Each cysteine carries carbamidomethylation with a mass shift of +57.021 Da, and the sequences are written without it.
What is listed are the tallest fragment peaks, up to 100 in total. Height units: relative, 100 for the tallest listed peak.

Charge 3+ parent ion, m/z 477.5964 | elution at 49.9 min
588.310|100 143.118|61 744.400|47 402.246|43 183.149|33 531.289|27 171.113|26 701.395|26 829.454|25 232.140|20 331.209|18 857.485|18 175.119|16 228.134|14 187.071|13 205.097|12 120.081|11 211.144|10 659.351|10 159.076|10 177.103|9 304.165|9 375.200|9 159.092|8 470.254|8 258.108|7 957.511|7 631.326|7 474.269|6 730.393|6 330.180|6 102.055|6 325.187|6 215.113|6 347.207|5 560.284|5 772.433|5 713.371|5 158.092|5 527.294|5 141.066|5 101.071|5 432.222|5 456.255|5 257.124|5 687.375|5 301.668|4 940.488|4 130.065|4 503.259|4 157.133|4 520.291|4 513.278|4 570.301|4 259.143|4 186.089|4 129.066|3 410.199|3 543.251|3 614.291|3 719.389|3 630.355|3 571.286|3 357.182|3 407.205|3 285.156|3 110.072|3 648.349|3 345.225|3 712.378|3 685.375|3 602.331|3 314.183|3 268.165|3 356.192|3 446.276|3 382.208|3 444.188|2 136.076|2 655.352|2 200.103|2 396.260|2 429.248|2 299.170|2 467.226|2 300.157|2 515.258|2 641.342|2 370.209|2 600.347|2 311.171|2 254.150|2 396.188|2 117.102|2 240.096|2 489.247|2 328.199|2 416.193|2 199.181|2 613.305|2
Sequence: AVGFVQGAIGEAVGR [99%]
Share of listed intensity explained: 69%
Protein: Zinc metalloendopeptidase (FRAAL4107, Q0RIC1)
Taxon: Frankia alni
Order not shown by the fragments: A1-V2
Assigned peaks:
m/z 175.12: y1 +R
m/z 232.14: y2 +G
m/z 331.21: y3 +V
m/z 402.25: y4 +A
m/z 531.29: y5 +E
m/z 588.31: y6 +G
m/z 701.40: y7 +I
m/z 772.43: y8 +A
m/z 829.45: y9 +G
m/z 957.51: y10 +Q
m/z 171.11: b2 +AV
m/z 228.13: b3 +G
m/z 375.20: b4 +F
m/z 474.27: b5 +V
m/z 602.33: b6 +Q
m/z 659.35: b7 +G
m/z 730.39: b8 +A
m/z 158.09: y1-NH3
m/z 215.11: y2-NH3
m/z 314.18: y3-NH3
m/z 513.28: y5-H2O
m/z 570.30: y6-H2O
m/z 571.29: y6-NH3
m/z 940.49: y10-NH3
m/z 470.25: y10-H2O 2+
m/z 641.34: b7-H2O
m/z 712.38: b8-H2O
m/z 143.12: a2
m/z 347.21: a4
m/z 446.28: a5
m/z 129.07: int(GA)
m/z 159.08: int(GE-CO)
m/z 177.10: int(GF-CO)
m/z 186.09: int(QG)
m/z 187.07: int(GE)
m/z 205.10: int(GF)
m/z 240.10: int(GEA-H2O)
m/z 257.12: int(QGA)
m/z 258.11: int(GEA)
m/z 285.16: int(VQG)
m/z 299.17: int(GAIG)
m/z 300.16: int(IGE)
m/z 304.17: int(VGF)
m/z 356.19: int(VQGA)
m/z 370.21: int(QGAI)
m/z 432.22: int(GFVQ)
m/z 101.07: immonium Q
m/z 102.06: immonium E
m/z 120.08: immonium F
Probably co-isolated: RIADAWAQLMTR, charge 3, m/z 477.92; its peaks: y3 407.21, b4 456.26, y4 520.29, b5 527.29, y5 648.35, b6 713.37, y6 719.39

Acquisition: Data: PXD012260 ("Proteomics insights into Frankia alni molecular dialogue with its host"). Derived from Frankia alni ACN14a. The sample: strain: ACN14a. Digestion of the proteins employed trypsin. Instrument = Q Exactive.